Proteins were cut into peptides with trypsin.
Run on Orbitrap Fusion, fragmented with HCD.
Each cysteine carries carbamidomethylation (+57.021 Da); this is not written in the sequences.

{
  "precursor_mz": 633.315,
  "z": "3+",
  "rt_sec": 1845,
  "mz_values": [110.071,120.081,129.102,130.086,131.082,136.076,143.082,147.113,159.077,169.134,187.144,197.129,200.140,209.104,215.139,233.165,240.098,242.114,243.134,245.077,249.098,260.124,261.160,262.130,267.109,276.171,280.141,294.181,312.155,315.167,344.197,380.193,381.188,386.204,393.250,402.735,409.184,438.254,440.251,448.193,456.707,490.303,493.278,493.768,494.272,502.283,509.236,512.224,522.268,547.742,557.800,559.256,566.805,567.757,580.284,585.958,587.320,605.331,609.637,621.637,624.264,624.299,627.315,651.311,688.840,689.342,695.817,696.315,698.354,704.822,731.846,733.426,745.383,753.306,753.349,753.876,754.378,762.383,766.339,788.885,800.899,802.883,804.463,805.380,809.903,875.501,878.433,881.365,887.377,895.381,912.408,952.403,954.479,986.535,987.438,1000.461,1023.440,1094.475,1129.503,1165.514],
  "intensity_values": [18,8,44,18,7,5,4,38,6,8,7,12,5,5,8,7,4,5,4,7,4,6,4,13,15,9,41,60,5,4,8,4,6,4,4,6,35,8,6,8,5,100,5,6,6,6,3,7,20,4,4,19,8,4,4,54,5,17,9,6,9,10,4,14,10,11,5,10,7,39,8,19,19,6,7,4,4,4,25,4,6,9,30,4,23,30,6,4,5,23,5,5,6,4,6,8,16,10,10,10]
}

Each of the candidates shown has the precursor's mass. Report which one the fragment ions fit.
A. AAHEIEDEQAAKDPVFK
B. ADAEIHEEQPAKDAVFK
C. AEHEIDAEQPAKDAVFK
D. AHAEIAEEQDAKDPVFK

(A)
The b and y ion matches total 33 for A, 15 for B, 15 for C and 22 for D.

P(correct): 0.99
Peak identities:
- Imm-H, 110.07
- Imm-F, 120.08
- y1-H2O+, 129.10
- y1-NH3+, 130.09
- b2+, 143.08
- y1+, 147.11
- y3++, 197.13
- int(AK), 200.14
- int(AH), 209.10
- int(EI-CO), 215.14
- int(EI), 243.13
- int(ED), 245.08
- int(HE-H2O), 249.10
- b3-H2O+, 262.13
- int(HE), 267.11
- y2-H2O+, 276.17
- b3+, 280.14
- y2+, 294.18
- int(DPV), 312.16
- int(AKD), 315.17
- int(PVF), 344.20
- int(HEI), 380.19
- a4+, 381.19
- int(AAKD), 386.20
- y3+, 393.25
- y7++, 402.74
- b4+, 409.18
- y8++, 438.25
- int(KDPV), 440.25
- b8++, 448.19
- y4+, 490.30
- y9-H2O++, 493.28
- y9-NH3++, 493.77
- a5+, 494.27
- y9++, 502.28
- int(HEIE), 509.24
- b9++, 512.22
- b5+, 522.27
- b10++, 547.74
- y10-H2O++, 557.80
- y10++, 566.81
- y15+++, 585.96
- y5-H2O+, 587.32
- y5+, 605.33
- y16+++, 609.64
- prec-H2O+++, 627.32
- b6+, 651.31
- y12++, 688.84
- y12++ isotope, 689.34
- b13-H2O++, 695.82
- b13-NH3++, 696.32
- b13++, 704.82
- y6+, 733.43
- y13++, 745.38
- b14++, 753.35
- b7+, 766.34
- y14-H2O++, 800.90
- b15++, 802.88
- y7+, 804.46
- y14++, 809.90
- y8+, 875.50
- y15++, 878.43
- b8+, 895.38
- y9-NH3+, 986.54
- b9+, 1023.44
- b10+, 1094.48
- b11+, 1165.51